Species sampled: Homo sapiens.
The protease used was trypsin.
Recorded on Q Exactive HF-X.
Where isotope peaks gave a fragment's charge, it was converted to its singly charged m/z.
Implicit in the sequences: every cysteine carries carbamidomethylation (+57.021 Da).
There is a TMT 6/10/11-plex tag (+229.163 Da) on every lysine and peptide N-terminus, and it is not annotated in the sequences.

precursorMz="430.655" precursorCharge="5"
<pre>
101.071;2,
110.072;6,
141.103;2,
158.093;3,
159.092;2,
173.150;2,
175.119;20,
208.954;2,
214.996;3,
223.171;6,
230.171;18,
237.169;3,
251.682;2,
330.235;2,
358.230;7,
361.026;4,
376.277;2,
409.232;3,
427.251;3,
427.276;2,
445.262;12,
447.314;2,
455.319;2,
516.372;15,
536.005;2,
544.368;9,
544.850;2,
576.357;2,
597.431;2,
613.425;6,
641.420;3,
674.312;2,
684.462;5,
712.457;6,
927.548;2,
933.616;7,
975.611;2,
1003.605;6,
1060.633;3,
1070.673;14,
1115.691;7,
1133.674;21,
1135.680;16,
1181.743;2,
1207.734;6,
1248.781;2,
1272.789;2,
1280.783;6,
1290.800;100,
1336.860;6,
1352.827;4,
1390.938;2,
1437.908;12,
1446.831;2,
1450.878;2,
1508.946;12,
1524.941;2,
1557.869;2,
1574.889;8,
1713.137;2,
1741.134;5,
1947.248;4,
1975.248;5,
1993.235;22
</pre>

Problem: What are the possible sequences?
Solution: QSLQQQHHKEAK 0.99

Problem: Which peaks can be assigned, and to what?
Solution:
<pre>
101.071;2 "Imm-Q",
110.072;6 "Imm-H",
141.103;2 "?",
158.093;3 "?",
159.092;2 "?",
173.150;2 "?",
175.119;20 "?",
208.954;2 "?",
214.996;3 "?",
223.171;6 "?",
230.171;18 "intact tag",
237.169;3 "?",
251.682;2 "?",
330.235;2 "a1",
358.230;7 "b1",
361.026;4 "?",
376.277;2 "y1",
409.232;3 "?",
427.251;3 "prec-NH3 5+",
427.276;2 "?",
445.262;12 "b2",
447.314;2 "y2",
455.319;2 "?",
516.372;15 "?",
536.005;2 "?",
544.368;9 "?",
544.850;2 "?",
576.357;2 "y3",
597.431;2 "?",
613.425;6 "?",
641.420;3 "?",
674.312;2 "?",
684.462;5 "?",
712.457;6 "?",
927.548;2 "?",
933.616;7 "y4",
975.611;2 "?",
1003.605;6 "?",
1060.633;3 "?",
1070.673;14 "y5",
1115.691;7 "?",
1133.674;21 "?",
1135.680;16 "?",
1181.743;2 "?",
1207.734;6 "y6",
1248.781;2 "?",
1272.789;2 "?",
1280.783;6 "?",
1290.800;100 "?",
1336.860;6 "?",
1352.827;4 "?",
1390.938;2 "?",
1437.908;12 "?",
1446.831;2 "y8-NH3",
1450.878;2 "?",
1508.946;12 "?",
1524.941;2 "?",
1557.869;2 "?",
1574.889;8 "y9-NH3",
1713.137;2 "?",
1741.134;5 "?",
1947.248;4 "?",
1975.248;5 "?",
1993.235;22 "?"
</pre>

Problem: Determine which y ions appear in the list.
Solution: y1, y2, y3, y4, y5 and y6.